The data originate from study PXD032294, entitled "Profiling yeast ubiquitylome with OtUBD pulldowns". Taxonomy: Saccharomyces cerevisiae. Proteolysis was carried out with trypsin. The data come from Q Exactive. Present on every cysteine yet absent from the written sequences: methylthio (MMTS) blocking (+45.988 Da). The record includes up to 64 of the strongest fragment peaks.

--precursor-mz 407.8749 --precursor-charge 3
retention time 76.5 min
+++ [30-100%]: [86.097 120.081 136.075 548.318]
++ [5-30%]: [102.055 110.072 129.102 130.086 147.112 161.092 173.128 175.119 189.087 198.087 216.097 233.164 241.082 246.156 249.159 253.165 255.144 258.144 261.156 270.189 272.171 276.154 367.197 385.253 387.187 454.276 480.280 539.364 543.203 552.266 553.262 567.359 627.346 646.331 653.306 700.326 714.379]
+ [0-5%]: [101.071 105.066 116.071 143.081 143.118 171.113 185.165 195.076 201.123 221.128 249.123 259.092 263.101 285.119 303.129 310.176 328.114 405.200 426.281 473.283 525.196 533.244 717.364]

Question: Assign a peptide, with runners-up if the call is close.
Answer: EESQSIYIPR
Certainty: near certain
Could also be: none

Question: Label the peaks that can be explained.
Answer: 86.097 imm(L/I) | 101.071 imm(Q) | 102.055 a(1) | 136.075 imm(Y) | 173.128 internal SI-CO | 175.119 y(1) | 198.087 internal SQ-H2O | 201.123 internal SI | 216.097 internal SQ | 241.082 b(2)-H2O | 255.144 y(2)-NH3 | 259.092 b(2) | 272.171 y(2) | 285.119 internal SQS-H2O | 303.129 internal SQS | 328.114 b(3)-H2O | 385.253 y(3) | 543.203 b(5)-H2O | 548.318 y(4)

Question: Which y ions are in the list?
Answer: y1, y2, y3 and y4.

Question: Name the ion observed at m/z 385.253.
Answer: m/z 385.253 = y(3); the last 3 residues (IPR), charge 1+.

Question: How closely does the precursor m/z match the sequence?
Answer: Expected m/z 407.8752; deviation -0.7 ppm.

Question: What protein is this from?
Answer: V-type proton ATPase catalytic subunit A (VMA1, P17255), residues 118 to 127.